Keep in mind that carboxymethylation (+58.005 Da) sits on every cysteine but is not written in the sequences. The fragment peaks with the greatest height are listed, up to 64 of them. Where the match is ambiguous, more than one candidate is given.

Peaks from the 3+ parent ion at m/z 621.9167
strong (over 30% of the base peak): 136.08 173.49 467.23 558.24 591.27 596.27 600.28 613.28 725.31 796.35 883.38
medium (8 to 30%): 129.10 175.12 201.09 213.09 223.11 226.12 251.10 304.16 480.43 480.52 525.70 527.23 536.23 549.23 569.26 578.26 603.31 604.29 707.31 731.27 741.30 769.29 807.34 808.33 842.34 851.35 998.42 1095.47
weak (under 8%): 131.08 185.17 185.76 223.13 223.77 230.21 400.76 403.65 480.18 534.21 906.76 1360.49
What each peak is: {"175.12": "y1+", "304.16": "y2+", "467.23": "y3+", "596.27": "y4+", "725.31": "y5+", "796.35": "y6+", "883.38": "y7+", "998.42": "y8+", "1095.47": "y9+", "251.10": "b2+", "769.29": "b6+", "578.26": "y4-H2O+", "707.31": "y5-H2O+", "741.30": "y12-H2O++", "525.70": "b9-H2O++", "223.11": "a2+", "201.09": "internal AE", "213.09": "internal PD", "136.08": "imm. Y"}
Proposed sequence: YSNKDCPDSAEEYER, confident, 99%
Chemical formula: C76H110N20O33S
Calculated monoisotopic mass: 1862.7265 Da
Share of listed intensity explained: 48%
Bonds covered: 10 of 14
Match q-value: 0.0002
Protein match: Cytoplasmic FMR1-interacting protein 1 (CYFIP1, Q7L576)
Protein's organism: Homo sapiens
Order not shown by the fragments: Y1-S2, N3-C6

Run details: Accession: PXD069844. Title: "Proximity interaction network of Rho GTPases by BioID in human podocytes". The material is from Homo sapiens. Sample conditions: material: immortalized podocytes, streptavidin pulldown; treatment: BioID bait Rac1; genotype: nucleotide-free mutant. enzyme=trypsin. Source instrument: Orbitrap Fusion.